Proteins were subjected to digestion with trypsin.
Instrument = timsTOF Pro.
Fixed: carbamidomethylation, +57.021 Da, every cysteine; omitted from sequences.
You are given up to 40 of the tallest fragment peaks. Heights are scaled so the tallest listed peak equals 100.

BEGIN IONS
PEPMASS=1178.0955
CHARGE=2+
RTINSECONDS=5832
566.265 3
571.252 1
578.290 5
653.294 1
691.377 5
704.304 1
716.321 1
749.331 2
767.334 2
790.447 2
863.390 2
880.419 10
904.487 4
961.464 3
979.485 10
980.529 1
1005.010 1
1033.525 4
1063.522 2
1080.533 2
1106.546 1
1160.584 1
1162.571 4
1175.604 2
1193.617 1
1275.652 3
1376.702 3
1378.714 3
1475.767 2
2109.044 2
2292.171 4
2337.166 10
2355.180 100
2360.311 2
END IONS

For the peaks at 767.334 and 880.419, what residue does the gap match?
Here the gap is 113.085, a match for leucine or isoleucine (L/I) with its residue mass of 113.084.

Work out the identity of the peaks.
566.265 = b5, 578.290 = y5, 653.294 = b6, 691.377 = y6, 749.331 = b7-18, 767.334 = b7, 790.447 = y7, 863.390 = b8-17, 880.419 = b8, 904.487 = y8, 979.485 = b9, 1033.525 = y9, 1080.533 = b10, 1162.571 = y10, 1175.604 = b11-18, 1193.617 = b11, 1275.652 = y11, 1376.702 = y12, 1475.767 = y13, 2109.044 = y19, 2355.180 = precursor

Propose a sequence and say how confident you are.
VFTM(ox)ASNLVTIEENVICSALK, 0.99

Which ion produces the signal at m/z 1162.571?
mz=1162.571; ion=y10; description=the last 10 residues (EENVICSALK), charge 1+

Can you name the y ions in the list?
y5, y6, y7, y8, y9, y10, y11, y12, y13 and y19.